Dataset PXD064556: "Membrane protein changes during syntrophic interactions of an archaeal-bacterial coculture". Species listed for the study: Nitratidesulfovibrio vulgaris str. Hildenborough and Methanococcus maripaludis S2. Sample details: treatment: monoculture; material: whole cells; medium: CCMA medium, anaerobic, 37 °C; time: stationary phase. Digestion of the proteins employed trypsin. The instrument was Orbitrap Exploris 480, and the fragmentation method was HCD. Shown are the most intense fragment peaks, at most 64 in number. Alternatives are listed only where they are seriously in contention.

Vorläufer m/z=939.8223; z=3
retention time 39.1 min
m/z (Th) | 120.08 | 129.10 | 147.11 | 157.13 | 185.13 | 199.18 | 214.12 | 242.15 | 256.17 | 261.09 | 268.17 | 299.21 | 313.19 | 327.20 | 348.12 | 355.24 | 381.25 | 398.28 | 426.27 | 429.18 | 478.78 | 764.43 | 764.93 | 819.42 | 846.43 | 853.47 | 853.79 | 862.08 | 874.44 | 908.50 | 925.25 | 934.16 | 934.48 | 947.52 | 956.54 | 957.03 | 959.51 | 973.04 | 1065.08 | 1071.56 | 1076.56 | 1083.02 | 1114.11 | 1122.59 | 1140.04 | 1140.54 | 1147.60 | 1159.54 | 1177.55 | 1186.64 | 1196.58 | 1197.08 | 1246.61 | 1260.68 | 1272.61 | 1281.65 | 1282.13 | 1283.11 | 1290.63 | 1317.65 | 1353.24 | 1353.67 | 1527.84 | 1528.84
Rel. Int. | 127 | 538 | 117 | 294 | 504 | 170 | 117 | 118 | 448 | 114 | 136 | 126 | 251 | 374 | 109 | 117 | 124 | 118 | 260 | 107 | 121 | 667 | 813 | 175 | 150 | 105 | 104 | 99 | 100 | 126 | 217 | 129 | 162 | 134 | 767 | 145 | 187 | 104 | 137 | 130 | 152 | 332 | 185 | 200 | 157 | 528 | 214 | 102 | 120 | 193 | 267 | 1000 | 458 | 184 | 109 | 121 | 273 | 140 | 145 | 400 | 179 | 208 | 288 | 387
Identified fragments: b2 = 261.09 | b3 = 348.12 | b4-H2O = 429.18 | y14^2+ = 764.43 | y14^2+ isotope = 764.93 | y7 = 819.42 | b8 = 874.44 | parent-NH3^3+ = 934.16 | y8 = 947.52 | y9 = 1076.56 | y10 = 1147.60 | b11-H2O = 1159.54 | b11 = 1177.55 | y11 = 1260.68 | b12-H2O = 1272.61 | b12 = 1290.63 | y14 = 1527.84 | y14 isotope = 1528.84
Leading candidate: MESVKDALESSIPGIIAEKEEISSVR (0.90)
Theoretical neutral mass: 2816.4477 Da | Error: -0.9 ppm | Share of listed intensity explained: 27% | Backbone bonds with an ion: 10 of 25 | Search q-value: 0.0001 | Organism: Methanococcus maripaludis | Order taken from the database: M1-E2, V4-L8, E9-S11, P13-I15, E20-R26